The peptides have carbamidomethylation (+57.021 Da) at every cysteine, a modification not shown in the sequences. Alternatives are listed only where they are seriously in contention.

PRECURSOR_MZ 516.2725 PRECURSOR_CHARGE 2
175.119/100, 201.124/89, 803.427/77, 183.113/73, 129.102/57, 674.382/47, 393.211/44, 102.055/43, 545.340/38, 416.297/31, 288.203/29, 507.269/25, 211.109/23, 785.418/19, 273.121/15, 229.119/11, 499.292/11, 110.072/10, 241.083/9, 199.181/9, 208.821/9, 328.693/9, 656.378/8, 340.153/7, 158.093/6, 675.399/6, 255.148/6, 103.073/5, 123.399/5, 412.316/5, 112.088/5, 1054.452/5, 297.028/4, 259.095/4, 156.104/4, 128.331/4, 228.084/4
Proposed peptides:
* EVEEEKLR: near certain, 99%
Mods: none | Chemical formula: C43H74N12O17 | Theoretical neutral mass: 1030.5295 Da | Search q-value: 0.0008 | Protein's organism: Homo sapiens | Observed mass: 1030.530 Da
Fragment annotation: y_1 +R at 175.119; y_2 +L at 288.203; y_3 +K at 416.297; y_4 +E at 545.340; y_5 +E at 674.382; y_6 +E at 803.427; b_2 +EV at 229.119; y_1-NH3 at 158.093; y_5-H2O at 656.378; y_5-H2O^2 at 328.693; y_6-H2O at 785.418; y_6-H2O^2 at 393.211; b_2-H2O at 211.109; b_3-H2O at 340.153; a_1 at 102.055; a_2 at 201.124; prec-H2O^2 at 507.269; imm R-NH3 at 112.088

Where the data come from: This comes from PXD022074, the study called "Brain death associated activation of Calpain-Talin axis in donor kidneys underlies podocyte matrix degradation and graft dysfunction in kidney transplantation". The sample comes from Homo sapiens. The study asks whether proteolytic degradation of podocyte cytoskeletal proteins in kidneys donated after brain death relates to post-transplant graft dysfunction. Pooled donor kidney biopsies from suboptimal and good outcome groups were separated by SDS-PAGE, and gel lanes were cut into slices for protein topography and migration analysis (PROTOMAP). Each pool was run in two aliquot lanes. Peptides were generated by digestion with trypsin. The instrument in this experiment was Q Exactive HF.